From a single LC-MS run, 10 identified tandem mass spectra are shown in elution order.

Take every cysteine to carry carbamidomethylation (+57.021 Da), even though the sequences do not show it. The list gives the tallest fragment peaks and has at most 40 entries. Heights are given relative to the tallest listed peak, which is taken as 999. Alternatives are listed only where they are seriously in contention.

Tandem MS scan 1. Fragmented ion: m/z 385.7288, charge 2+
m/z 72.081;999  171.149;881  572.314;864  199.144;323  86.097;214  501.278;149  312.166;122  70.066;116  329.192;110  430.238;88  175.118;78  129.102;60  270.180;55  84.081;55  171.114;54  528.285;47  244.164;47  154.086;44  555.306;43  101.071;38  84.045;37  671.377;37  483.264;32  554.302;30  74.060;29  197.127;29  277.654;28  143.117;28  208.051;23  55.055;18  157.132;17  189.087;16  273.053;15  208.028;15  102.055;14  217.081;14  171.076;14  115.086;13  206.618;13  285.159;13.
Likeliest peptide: VVAATPGR [99%]
Peak labels:
immonium P	70.066
immonium V	72.081
immonium T	74.060
int. VA-CO	143.117
int. VA	171.114
a2	171.149
y1	175.118
b2	199.144
y4-H2O++	206.618
b3	270.180
y6-H2O++	277.654
y3-NH3	312.166
y3	329.192
y4	430.238
y5-H2O	483.264
y5	501.278
y6-H2O	554.302
y6	572.314
y7	671.377

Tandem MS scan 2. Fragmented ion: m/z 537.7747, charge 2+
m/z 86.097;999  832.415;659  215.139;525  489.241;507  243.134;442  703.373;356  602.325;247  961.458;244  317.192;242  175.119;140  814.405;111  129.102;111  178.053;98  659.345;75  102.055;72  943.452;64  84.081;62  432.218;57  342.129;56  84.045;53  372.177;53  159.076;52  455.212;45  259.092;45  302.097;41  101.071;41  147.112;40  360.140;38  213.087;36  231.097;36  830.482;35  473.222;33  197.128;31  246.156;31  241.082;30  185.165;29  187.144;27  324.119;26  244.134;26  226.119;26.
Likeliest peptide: IEETLGDAAR [99%]
Peak labels:
immonium E-H2O	84.045
immonium L/I	86.097
immonium E	102.055
y1	175.119
int. ET-H2O	213.087
a2	215.139
int. ET	231.097
int. EE-H2O	241.082
b2	243.134
y2	246.156
int. EE	259.092
y3	317.192
int. EET-H2O	342.129
int. EET	360.140
b3	372.177
y4	432.218
b4-H2O	455.212
b4	473.222
y5	489.241
y6	602.325
y7	703.373
y8-H2O	814.405
y8	832.415
y9-H2O	943.452
y9	961.458

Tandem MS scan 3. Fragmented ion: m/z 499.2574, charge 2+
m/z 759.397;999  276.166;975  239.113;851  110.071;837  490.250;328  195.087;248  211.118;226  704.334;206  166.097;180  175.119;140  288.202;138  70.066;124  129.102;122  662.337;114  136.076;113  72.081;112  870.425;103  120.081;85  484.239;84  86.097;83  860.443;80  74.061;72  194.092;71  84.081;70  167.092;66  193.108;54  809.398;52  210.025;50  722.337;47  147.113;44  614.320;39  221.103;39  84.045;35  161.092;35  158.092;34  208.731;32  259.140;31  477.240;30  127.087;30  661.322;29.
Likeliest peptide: HTPSALDTR [99%]
Peak labels:
immonium P	70.066
immonium T	74.061
immonium L/I	86.097
immonium H	110.071
y1-NH3	158.092
y1	175.119
a2	211.118
b2-H2O	221.103
b2	239.113
y2-NH3	259.140
y2	276.166
int. PSALD	484.239
prec-H2O++	490.250
b7-H2O	704.334
b7	722.337
y7	759.397
y8	860.443

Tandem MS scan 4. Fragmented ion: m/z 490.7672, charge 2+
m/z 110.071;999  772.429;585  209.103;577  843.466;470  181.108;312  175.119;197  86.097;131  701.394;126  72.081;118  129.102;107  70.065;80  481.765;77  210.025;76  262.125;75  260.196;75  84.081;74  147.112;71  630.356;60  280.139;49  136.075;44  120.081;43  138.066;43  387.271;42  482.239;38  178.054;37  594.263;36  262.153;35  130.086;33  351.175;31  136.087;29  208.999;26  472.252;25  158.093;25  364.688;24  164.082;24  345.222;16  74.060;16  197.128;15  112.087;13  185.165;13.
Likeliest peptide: HAAANELVR [99%]
Peak labels:
immonium V	72.081
immonium L/I	86.097
immonium H	110.071
immonium R-NH3	112.087
y1-NH3	158.093
y1	175.119
a2	181.108
b2	209.103
b3	280.139
b4	351.175
y3	387.271
prec-H2O++	481.765
b6	594.263
y5	630.356
y6	701.394
y7	772.429
y8	843.466

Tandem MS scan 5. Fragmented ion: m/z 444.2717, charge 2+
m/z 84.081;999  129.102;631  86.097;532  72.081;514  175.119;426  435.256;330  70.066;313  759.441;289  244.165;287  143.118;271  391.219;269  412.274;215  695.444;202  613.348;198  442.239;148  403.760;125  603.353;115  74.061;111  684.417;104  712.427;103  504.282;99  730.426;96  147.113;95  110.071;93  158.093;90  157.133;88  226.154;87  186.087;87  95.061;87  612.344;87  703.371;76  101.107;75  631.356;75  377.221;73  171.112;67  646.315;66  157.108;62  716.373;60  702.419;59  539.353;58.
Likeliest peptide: KGVVIM[+15.9949]PK [99%]
Peak labels:
immonium P	70.066
immonium V	72.081
immonium K-NH3	84.081
immonium L/I	86.097
a1	101.107
y1-H2O	129.102
y1	147.113
y2-H2O	226.154
y2	244.165
prec-CH4SO++	412.274
y4	504.282
y5-CH4SO	539.353
y5	603.353
y7-CH4SO	695.444
y6	702.419
y7	759.441

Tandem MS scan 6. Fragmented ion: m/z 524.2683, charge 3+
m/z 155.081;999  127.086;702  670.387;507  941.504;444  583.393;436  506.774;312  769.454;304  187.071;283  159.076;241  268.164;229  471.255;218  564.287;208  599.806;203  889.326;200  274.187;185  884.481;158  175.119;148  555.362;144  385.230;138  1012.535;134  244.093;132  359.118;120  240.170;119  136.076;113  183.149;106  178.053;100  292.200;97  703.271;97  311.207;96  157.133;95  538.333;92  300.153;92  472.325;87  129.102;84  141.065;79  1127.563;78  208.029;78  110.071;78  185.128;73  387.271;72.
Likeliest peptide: HSAYDEADVPVIVR [90%]
Peak labels:
immonium H	110.071
immonium Y	136.076
y1	175.119
y2	274.187
y5++	292.200
y3	387.271
y5	583.393
b6	703.271
b8	889.326

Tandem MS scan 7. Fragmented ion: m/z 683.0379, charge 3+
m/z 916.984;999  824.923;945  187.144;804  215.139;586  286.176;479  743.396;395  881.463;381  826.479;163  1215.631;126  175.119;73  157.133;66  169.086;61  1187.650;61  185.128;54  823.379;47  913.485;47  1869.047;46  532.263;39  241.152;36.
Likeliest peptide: TLAIYGGRPYEPQIEALR [90%]
Peak labels:
int. LA-CO	157.133
y1	175.119
int. LA	185.128
a2	187.144
b2	215.139
b3	286.176
y13++	743.396
y14++	824.923
y7	826.479
y15++	881.463
y16++	916.984
y10	1215.631

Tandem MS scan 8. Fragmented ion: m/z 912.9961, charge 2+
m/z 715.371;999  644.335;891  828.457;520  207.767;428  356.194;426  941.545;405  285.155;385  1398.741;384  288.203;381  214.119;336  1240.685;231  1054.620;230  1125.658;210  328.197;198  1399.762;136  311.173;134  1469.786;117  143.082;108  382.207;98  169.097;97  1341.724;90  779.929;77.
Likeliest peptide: AAAAAAGTDALLIAPGSDLR [99%]
Peak labels:
b2	143.082
int. AP	169.097
b3	214.119
b4	285.155
y2	288.203
a5	328.197
b5	356.194
y6	644.335
y7	715.371
y8	828.457
y9	941.545
y10	1054.620
y11	1125.658
y12	1240.685
y13	1341.724
y14	1398.741
y15	1469.786

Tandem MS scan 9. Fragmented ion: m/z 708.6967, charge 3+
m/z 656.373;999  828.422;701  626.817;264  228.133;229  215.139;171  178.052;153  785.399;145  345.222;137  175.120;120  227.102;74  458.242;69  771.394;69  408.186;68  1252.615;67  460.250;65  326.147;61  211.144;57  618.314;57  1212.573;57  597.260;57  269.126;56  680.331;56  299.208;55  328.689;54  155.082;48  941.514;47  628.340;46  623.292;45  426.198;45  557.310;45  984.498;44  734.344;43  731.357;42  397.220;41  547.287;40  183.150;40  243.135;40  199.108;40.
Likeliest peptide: AGVVTFAPEPGNGVGDPVDVAR [90%]
Peak labels:
int. PG	155.082
y1	175.120
int. PE-CO	199.108
int. PE	227.102
b3	228.133
int. PGN	269.126
int. PGNG	326.147
y6++	328.689
y3	345.222
y4	460.250
b6-H2O	557.310
y13-NH3++	618.314
y13++	626.817
b7-H2O	628.340
y6	656.373
y15-NH3++	731.357
y7	771.394
y8	828.422
y10	984.498
y13	1252.615

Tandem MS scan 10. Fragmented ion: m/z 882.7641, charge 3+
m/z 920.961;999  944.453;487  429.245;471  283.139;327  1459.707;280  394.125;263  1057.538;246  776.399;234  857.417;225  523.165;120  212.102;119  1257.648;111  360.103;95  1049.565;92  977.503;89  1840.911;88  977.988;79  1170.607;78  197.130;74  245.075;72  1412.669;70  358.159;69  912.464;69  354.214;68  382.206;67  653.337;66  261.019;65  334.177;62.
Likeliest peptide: AVYDDELPNAVSDSLISGFSHPGQK [90%]
Peak labels:
int. PN	212.102
int. DE	245.075
int. PNA	283.139
b3	334.177
int. DEL	358.159
int. DDE	360.103
int. PNAV	382.206
int. YDD	394.125
y4	429.245
int. YDDE	523.165
y6	653.337
y8	857.417
y18-NH3++	912.464
y18++	920.961
y9	944.453
y19++	977.503
y10	1057.538
y11	1170.607
y12	1257.648
y14	1459.707
y18	1840.911

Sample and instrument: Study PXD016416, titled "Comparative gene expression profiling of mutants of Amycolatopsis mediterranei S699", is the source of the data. The sample was obtained from Amycolatopsis mediterranei S699. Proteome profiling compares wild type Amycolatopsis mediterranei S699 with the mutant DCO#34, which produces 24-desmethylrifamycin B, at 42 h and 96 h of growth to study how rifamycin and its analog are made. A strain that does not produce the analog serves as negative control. Experimental condition: material: cells. enzyme=trypsin. MS/MS acquired on Q Exactive.